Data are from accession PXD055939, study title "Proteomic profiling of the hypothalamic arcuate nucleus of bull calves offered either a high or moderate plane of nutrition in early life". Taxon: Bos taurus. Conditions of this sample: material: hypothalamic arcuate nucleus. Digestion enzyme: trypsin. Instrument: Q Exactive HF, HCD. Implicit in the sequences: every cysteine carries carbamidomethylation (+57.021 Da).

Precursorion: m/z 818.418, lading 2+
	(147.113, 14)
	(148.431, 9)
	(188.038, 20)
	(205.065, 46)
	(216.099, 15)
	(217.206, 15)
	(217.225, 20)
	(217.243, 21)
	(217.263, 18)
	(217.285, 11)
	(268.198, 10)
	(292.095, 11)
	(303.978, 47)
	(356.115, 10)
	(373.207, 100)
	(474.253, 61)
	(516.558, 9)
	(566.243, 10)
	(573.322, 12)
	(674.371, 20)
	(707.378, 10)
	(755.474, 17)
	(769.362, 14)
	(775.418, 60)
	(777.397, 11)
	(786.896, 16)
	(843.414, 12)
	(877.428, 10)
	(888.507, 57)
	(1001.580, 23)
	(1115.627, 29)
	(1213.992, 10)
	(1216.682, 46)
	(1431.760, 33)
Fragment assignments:
147.113 y1
205.065 b2
216.099 internal SQ
292.095 b3
373.207 y3
474.253 y4
573.322 y5
674.371 y6
707.378 y13-H2O^2
775.418 y7
843.414 b8-H2O
888.507 y8
1001.580 y9
1115.627 y10
1216.682 y11
1431.760 y13
Match: GM[Oxidation]SQTNLITTVTPEK
Conf.: confident, 99%
Close rivals: -
Formula: C68H118N18O26S | Monoisotopic mass: 1634.8185 Da | Intensity explained: 66% | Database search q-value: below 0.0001 | From protein: Protein 4.1 (EPB41L3, E1B7S3) | Protein positions: 460-474 | Organism: Bos taurus | Measured neutral mass: 1634.821 Da | Residues the ladder does not order: G1-M2, P13-E14